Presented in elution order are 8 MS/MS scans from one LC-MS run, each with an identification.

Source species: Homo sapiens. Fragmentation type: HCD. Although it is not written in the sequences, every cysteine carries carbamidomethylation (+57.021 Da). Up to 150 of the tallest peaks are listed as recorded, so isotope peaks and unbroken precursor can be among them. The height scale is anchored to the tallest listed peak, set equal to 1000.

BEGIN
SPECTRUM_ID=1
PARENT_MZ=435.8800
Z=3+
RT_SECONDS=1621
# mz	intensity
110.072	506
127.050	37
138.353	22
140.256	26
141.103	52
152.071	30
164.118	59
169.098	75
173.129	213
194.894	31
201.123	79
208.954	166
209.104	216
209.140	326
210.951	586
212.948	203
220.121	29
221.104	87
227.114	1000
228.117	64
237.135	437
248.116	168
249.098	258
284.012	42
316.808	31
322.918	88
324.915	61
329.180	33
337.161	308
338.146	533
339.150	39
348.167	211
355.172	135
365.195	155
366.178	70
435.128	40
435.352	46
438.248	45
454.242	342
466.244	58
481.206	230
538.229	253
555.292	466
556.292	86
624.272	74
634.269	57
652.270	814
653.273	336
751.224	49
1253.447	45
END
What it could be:
1) HVEDGNVTVQHA	high
PTMs: none
Bonds covered: 9 of 11
Organism: Homo sapiens
Order taken from the database: H1-V2, H11-A12
Marked peaks: imm H at 110.072 | internal-VT-CO at 173.129 | internal-VT at 201.123 | y2-H2O at 209.104 | a2 at 209.140 | y2 at 227.114 | y2 isotope at 228.117 | b2 at 237.135 | internal-TVQ at 329.180 | y3-H2O at 337.161 | y3-NH3 at 338.146 | y3-NH3 isotope at 339.150 | b3-H2O at 348.167 | y3 at 355.172 | internal-VQH at 365.195 | b3 at 366.178 | y4 at 454.242 | internal-TVQH at 466.244 | b4 at 481.206 | b5 at 538.229 | y5 at 555.292 | y5 isotope at 556.292 | a6 at 624.272 | b6 at 652.270 | b6 isotope at 653.273

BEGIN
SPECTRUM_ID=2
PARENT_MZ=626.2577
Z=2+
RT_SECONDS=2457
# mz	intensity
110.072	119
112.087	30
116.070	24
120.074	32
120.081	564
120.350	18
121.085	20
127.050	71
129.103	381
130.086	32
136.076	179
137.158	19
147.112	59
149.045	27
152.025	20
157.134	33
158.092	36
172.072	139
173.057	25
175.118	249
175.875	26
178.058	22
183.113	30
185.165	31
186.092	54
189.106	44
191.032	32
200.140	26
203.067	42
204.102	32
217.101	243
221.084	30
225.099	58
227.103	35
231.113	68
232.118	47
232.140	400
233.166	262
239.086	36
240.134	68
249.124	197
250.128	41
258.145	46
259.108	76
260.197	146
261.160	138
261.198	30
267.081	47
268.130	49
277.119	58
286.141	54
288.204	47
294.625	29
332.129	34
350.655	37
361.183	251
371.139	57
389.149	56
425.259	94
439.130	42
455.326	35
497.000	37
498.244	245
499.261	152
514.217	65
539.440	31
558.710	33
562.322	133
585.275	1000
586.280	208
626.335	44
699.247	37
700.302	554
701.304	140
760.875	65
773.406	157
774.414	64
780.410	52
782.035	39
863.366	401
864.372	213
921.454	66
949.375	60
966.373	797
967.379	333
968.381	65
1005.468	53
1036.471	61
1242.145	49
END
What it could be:
1) N[Deamidated]ICYDSHEGR	high
PTMs: deamidation on N1
Bonds covered: 7 of 9
Organism: Homo sapiens
Order taken from the database: N1-C3
Marked peaks: imm H at 110.072 | imm R-NH3 at 112.087 | imm Y at 136.076 | y1-NH3 at 158.092 | y1 at 175.118 | y2 at 232.140 | y6(2+) at 350.655 | y3 at 361.183 | b3-H2O at 371.139 | b3 at 389.149 | internal-CYD at 439.130 | y4 at 498.244 | y5 at 585.275 | y5 isotope at 586.280 | y6 at 700.302 | y6 isotope at 701.304 | y7 at 863.366 | y7 isotope at 864.372

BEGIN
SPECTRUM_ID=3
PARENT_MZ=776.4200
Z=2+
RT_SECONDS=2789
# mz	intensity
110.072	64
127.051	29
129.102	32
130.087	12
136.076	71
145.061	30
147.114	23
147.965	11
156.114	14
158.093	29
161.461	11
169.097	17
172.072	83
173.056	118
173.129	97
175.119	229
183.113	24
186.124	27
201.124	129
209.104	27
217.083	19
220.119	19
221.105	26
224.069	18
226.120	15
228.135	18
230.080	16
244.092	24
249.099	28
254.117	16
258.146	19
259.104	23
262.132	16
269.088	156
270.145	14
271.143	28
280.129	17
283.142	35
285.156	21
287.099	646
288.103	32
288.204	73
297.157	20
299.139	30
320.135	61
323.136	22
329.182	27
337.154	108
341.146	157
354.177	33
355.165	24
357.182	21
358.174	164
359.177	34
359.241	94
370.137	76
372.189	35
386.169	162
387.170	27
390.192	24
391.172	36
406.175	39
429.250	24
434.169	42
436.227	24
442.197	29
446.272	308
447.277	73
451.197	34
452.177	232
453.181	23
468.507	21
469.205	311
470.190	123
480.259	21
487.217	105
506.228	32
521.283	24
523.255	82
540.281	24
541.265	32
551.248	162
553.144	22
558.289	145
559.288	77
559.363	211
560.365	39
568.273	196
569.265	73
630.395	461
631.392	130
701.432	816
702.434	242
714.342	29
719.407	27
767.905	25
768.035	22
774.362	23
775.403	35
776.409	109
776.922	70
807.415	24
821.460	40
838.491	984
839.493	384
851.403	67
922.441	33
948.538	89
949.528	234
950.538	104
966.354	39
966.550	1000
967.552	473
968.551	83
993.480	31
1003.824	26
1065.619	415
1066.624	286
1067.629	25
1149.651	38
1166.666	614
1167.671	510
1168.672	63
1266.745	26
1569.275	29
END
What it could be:
1) DGNVTVQHAALSALR	high
PTMs: none
Bonds covered: 13 of 14
Organism: Homo sapiens
Order taken from the database: D1-G2
Marked peaks: imm H at 110.072 | a2 at 145.061 | y1-NH3 at 158.093 | internal-GN at 172.072 | b2 at 173.056 | internal-VT-CO at 173.129 | y1 at 175.119 | internal-VT-H2O at 183.113 | internal-VT at 201.124 | internal-HA at 209.104 | internal-VQ at 228.135 | a3 at 259.104 | b3-H2O at 269.088 | internal-GNV at 271.143 | b3 at 287.099 | b3 isotope at 288.103 | y2 at 288.204 | internal-TVQ at 329.182 | a4 at 358.174 | a4 isotope at 359.177 | y3 at 359.241 | internal-GNVT at 372.189 | b4 at 386.169 | b4 isotope at 387.170 | y4-NH3 at 429.250 | y4 at 446.272 | y4 isotope at 447.277 | b5-H2O at 469.205 | b5-NH3 at 470.190 | b5 at 487.217 | y5 at 559.363 | y5 isotope at 560.365 | b6-H2O at 568.273 | y6 at 630.395 | y7 at 701.432 | y7 isotope at 702.434 | b7 at 714.342 | p-NH3(2+) at 767.905 | y8-NH3 at 821.460 | y8 at 838.491 | y8 isotope at 839.493 | b8 at 851.403 | b9 at 922.441 | y9-H2O at 948.538 | y9-NH3 at 949.528 | y9-NH3 isotope at 950.538 | y9 at 966.550 | y9 isotope at 967.552 | y9 2nd isotope at 968.551 | b10 at 993.480 | y10 at 1065.619 | y10 isotope at 1066.624 | y10 2nd isotope at 1067.629 | y11 at 1166.666 | y11 isotope at 1167.671 | y11 2nd isotope at 1168.672

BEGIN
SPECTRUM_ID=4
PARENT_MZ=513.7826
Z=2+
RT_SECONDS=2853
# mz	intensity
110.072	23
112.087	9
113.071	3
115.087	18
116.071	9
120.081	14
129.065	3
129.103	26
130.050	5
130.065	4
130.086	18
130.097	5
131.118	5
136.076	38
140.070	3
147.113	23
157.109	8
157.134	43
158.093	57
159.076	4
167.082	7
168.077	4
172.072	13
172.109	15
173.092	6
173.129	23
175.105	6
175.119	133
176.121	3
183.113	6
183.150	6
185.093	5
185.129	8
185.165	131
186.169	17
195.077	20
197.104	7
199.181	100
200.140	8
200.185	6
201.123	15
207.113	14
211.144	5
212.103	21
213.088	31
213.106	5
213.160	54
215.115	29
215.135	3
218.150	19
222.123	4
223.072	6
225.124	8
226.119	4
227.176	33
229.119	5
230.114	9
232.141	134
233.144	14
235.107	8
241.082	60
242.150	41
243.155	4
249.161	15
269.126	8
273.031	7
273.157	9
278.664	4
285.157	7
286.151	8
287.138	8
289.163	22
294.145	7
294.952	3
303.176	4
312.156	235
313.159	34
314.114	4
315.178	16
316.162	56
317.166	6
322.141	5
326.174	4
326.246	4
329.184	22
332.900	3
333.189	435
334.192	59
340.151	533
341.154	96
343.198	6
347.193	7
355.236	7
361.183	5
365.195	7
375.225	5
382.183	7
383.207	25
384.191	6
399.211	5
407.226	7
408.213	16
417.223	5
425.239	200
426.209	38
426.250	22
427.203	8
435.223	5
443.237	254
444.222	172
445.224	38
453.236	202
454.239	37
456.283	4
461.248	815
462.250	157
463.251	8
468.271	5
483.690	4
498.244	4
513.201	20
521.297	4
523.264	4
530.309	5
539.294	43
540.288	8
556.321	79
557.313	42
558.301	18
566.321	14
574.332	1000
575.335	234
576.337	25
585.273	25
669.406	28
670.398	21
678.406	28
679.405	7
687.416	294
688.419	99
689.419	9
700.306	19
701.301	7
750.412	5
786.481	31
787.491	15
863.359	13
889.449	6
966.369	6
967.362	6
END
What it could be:
1) [Gln->pyro-Glu]-QEVLLQTGR	high
PTMs: cyclisation to pyroglutamate on the N-terminus
Bonds covered: 7 of 8
Organism: Homo sapiens
Order taken from the database: Q1-E2
Marked peaks: imm R-NH3 at 112.087 | y1-H2O at 157.109 | y1-NH3 at 158.093 | internal-TG at 159.076 | y1 at 175.119 | y1 isotope at 176.121 | internal-VL-CO at 185.165 | internal-VL-CO isotope at 186.169 | internal-LL-CO at 199.181 | internal-LL-CO isotope at 200.185 | internal-EV-CO at 201.123 | internal-QT-H2O at 212.103 | a2 at 213.088 | internal-QT-H2O isotope at 213.106 | internal-VL at 213.160 | y2-NH3 at 215.115 | y4-H2O(2+) at 222.123 | b2-H2O at 223.072 | internal-LL at 227.176 | internal-EV at 229.119 | internal-QT at 230.114 | y2 at 232.141 | y2 isotope at 233.144 | b2 at 241.082 | internal-LQ at 242.150 | internal-LQ isotope at 243.155 | internal-QTG-H2O at 269.126 | y5-H2O(2+) at 278.664 | internal-QTG at 287.138 | a3 at 312.156 | a3 isotope at 313.159 | y3-H2O at 315.178 | y3-NH3 at 316.162 | y3-NH3 isotope at 317.166 | b3-H2O at 322.141 | internal-VLL at 326.246 | y3 at 333.189 | y3 isotope at 334.192 | b3 at 340.151 | b3 isotope at 341.154 | internal-LQT at 343.198 | internal-LLQ at 355.236 | a4 at 425.239 | b4-H2O at 435.223 | y4-H2O at 443.237 | y4-NH3 at 444.222 | y4-NH3 isotope at 445.224 | b4 at 453.236 | b4 isotope at 454.239 | internal-LLQT at 456.283 | y4 at 461.248 | y4 isotope at 462.250 | y4 2nd isotope at 463.251 | y5-H2O at 556.321 | b5 at 566.321 | y5 at 574.332 | y5 isotope at 575.335 | y5 2nd isotope at 576.337 | y6-H2O at 669.406 | y6 at 687.416 | y6 isotope at 688.419 | y6 2nd isotope at 689.419 | y7 at 786.481 | y7 isotope at 787.491

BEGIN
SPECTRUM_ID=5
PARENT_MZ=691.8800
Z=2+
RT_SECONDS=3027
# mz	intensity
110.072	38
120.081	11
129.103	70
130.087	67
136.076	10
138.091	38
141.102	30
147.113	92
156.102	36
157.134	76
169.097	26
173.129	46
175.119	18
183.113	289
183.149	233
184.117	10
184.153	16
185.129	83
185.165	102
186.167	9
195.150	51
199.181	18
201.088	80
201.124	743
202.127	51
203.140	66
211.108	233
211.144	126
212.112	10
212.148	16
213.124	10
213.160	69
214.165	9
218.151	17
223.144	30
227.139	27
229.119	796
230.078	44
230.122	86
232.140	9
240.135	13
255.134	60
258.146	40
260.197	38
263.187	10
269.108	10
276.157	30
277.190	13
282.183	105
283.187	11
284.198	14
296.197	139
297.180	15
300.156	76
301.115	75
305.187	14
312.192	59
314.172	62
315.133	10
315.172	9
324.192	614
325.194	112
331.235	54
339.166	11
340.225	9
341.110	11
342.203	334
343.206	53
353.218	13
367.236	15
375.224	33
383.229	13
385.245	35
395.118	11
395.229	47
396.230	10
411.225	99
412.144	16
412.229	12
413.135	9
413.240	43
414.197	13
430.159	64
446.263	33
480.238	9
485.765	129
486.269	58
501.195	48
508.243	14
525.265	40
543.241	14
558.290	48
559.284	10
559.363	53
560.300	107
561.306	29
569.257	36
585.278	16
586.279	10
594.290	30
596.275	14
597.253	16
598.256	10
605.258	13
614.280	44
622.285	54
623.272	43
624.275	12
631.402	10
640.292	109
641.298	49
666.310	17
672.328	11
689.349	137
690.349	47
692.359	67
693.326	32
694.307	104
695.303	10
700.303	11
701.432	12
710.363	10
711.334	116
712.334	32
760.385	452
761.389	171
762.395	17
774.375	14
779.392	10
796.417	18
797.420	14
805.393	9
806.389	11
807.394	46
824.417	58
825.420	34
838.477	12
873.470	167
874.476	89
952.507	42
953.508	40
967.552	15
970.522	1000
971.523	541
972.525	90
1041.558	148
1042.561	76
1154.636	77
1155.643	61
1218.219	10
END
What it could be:
1) EVLAPLAENDAIK	high
PTMs: none
Bonds covered: 11 of 12
Organism: Homo sapiens
Order taken from the database: E1-V2
Marked peaks: y1-H2O at 129.103 | y1-NH3 at 130.087 | internal-AP-CO at 141.102 | y1 at 147.113 | internal-LA-CO at 157.134 | internal-AP at 169.097 | internal-PL-CO at 183.149 | internal-PL-CO isotope at 184.153 | internal-LA at 185.129 | internal-VL-CO at 185.165 | internal-VL-CO isotope at 186.167 | internal-AE at 201.088 | a2 at 201.124 | a2 isotope at 202.127 | b2-H2O at 211.108 | internal-PL at 211.144 | b2-H2O isotope at 212.112 | internal-PL isotope at 212.148 | internal-VL at 213.160 | internal-VL isotope at 214.165 | b2 at 229.119 | internal-ND at 230.078 | b2 isotope at 230.122 | y2 at 260.197 | internal-LAP at 282.183 | internal-LAP isotope at 283.187 | internal-VLA at 284.198 | internal-DAI at 300.156 | internal-NDA at 301.115 | internal-LAE at 314.172 | internal-AEN at 315.133 | internal-LAE isotope at 315.172 | b3-H2O at 324.192 | b3-H2O isotope at 325.194 | y3 at 331.235 | b3 at 342.203 | b3 isotope at 343.206 | internal-APLA at 353.218 | a4 at 385.245 | b4-H2O at 395.229 | b4-H2O isotope at 396.230 | internal-PLAE at 411.225 | internal-PLAE isotope at 412.229 | b4 at 413.240 | internal-NDAI at 414.197 | internal-AEND at 430.159 | y4 at 446.263 | y9(2+) at 485.765 | y9(2+) isotope at 486.269 | internal-PLAEN at 525.265 | y5 at 560.300 | y5 isotope at 561.306 | internal-PLAEND at 640.292 | internal-PLAEND isotope at 641.298 | y6-NH3 at 672.328 | y6 at 689.349 | y6 isotope at 690.349 | y7 at 760.385 | y7 isotope at 761.389 | y7 2nd isotope at 762.395 | y8 at 873.470 | y8 isotope at 874.476 | y9-H2O at 952.507 | y9-H2O isotope at 953.508 | y9 at 970.522 | y9 isotope at 971.523 | y9 2nd isotope at 972.525 | y10 at 1041.558 | y10 isotope at 1042.561 | y11 at 1154.636 | y11 isotope at 1155.643

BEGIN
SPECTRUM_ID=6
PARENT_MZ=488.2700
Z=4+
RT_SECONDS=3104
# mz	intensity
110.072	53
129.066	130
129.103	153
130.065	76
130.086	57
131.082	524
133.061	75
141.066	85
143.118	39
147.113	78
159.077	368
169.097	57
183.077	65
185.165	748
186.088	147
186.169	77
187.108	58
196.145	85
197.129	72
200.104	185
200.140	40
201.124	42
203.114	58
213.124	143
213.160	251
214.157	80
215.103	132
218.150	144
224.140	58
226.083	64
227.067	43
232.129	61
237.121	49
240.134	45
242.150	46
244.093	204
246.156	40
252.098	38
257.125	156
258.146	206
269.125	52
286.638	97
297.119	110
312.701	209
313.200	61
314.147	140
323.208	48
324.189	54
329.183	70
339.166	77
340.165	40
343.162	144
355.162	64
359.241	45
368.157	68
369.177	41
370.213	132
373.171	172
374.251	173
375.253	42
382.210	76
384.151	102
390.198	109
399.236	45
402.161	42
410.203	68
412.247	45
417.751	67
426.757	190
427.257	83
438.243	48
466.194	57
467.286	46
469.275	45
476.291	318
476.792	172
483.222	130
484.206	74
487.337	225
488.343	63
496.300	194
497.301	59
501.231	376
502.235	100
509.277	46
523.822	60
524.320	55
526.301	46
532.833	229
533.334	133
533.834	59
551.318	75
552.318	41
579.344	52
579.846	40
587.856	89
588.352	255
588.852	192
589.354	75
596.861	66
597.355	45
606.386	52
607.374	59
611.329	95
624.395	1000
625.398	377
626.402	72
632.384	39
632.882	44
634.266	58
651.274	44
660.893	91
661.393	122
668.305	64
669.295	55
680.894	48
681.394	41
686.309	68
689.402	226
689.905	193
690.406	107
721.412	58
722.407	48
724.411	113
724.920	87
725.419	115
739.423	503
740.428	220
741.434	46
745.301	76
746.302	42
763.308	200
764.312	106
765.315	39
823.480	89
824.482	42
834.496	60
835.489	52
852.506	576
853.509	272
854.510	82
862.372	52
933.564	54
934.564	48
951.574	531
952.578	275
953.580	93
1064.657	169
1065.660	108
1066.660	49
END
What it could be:
1) SAVDQAGGAQIVIDHLRSL	fairly high
PTMs: none
Bonds covered: 7 of 18
Organism: Homo sapiens
Order taken from the database: S1-A2, A6-G7, Q10-L19
Marked peaks: imm H at 110.072 | a2 at 131.082 | b2-H2O at 141.066 | b2 at 159.077 | internal-AGG at 186.088 | y2-H2O at 201.124 | b3-H2O at 240.134 | internal-QAG at 257.125 | b3 at 258.146 | internal-QAGG at 314.147 | internal-VDQ at 343.162 | b4-H2O at 355.162 | b4 at 373.171 | b5-H2O at 483.222 | b5-NH3 at 484.206 | b5 at 501.231 | b5 isotope at 502.235 | y10-H2O(2+) at 588.352 | y10-H2O(2+) isotope at 588.852 | y10-H2O(2+) 2nd isotope at 589.354 | y10(2+) at 597.355 | y5-H2O at 607.374 | y11(2+) at 632.882 | y12(2+) at 661.393 | b8-H2O at 668.305 | b8-NH3 at 669.295 | y13-H2O(2+) at 680.894 | y13-H2O(2+) isotope at 681.394 | b8 at 686.309 | y6-H2O at 722.407 | y14(2+) at 725.419 | y7-H2O at 835.489

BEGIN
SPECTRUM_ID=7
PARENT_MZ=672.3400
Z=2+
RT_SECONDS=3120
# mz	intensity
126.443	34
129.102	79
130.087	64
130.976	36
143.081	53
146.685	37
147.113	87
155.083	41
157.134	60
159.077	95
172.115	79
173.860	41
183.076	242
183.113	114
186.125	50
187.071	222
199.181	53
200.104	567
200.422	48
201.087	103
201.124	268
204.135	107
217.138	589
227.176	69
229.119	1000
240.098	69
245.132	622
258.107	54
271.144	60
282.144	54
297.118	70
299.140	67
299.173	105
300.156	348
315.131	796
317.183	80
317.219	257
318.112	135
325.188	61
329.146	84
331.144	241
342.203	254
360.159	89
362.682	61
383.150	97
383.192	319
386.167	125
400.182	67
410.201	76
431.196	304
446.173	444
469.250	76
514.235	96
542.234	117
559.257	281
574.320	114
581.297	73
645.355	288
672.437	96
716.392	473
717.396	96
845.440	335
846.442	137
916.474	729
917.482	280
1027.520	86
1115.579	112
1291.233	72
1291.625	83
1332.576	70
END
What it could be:
1) IDAQAEAAEQLGK	fairly high
PTMs: none
Bonds covered: 10 of 12
Organism: Homo sapiens
Order taken from the database: I1-D2, E9-Q10
Marked peaks: y1-H2O at 129.102 | y1-NH3 at 130.087 | y1 at 147.113 | y2-H2O at 186.125 | a2 at 201.124 | y2 at 204.135 | b2 at 229.119 | b3-H2O at 282.144 | internal-QLG at 299.173 | b3 at 300.156 | internal-DAQ at 315.131 | y3 at 317.219 | internal-QAE at 329.146 | internal-DAQA at 386.167 | internal-AQAE at 400.182 | b4-H2O at 410.201 | y5 at 574.320 | y6 at 645.355 | y7 at 716.392 | y7 isotope at 717.396 | y8 at 845.440 | y8 isotope at 846.442 | y9 at 916.474 | y9 isotope at 917.482 | y11 at 1115.579

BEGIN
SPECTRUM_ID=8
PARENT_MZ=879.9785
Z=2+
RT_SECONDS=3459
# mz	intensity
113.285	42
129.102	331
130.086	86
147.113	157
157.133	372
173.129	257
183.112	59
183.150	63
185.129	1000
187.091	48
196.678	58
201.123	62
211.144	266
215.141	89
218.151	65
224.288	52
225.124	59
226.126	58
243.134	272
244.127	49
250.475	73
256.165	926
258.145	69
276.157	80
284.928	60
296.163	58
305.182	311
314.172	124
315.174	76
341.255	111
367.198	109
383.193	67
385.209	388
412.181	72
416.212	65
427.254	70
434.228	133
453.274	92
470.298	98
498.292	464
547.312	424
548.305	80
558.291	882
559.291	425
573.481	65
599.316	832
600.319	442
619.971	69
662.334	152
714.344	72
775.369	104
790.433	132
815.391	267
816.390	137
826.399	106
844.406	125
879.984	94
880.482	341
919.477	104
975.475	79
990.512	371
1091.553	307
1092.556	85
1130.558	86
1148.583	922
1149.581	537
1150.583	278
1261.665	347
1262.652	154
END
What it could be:
1) IAALELGTAEKDLESAK	fairly high
2) IAAELLGTAEKDLESAK	very low
The peaks leave doubt about the order of one residue pair.
PTMs: none
Bonds covered: 14 of 16
Organism: Homo sapiens
Order taken from the database: I1-A2, L4-E5
Marked peaks, assuming the first: y1-H2O at 129.102 | y1-NH3 at 130.086 | y1 at 147.113 | a2 at 157.133 | b2 at 185.129 | y2-NH3 at 201.123 | internal-LE-CO at 215.141 | y2 at 218.151 | internal-LE-H2O at 225.124 | internal-LE at 243.134 | b3 at 256.165 | internal-EK at 258.145 | internal-ALE-H2O at 296.163 | y3 at 305.182 | internal-ALE at 314.172 | internal-AALE at 385.209 | y4-H2O at 416.212 | internal-ALEL at 427.254 | y4 at 434.228 | a5 at 470.298 | b5 at 498.292 | y5 at 547.312 | y6 at 662.334 | y7 at 790.433 | p(2+) at 879.984 | y8 at 919.477 | y9 at 990.512 | y10 at 1091.553 | y10 isotope at 1092.556 | y11-H2O at 1130.558 | y11 at 1148.583 | y11 isotope at 1149.581 | y11 2nd isotope at 1150.583 | y12 at 1261.665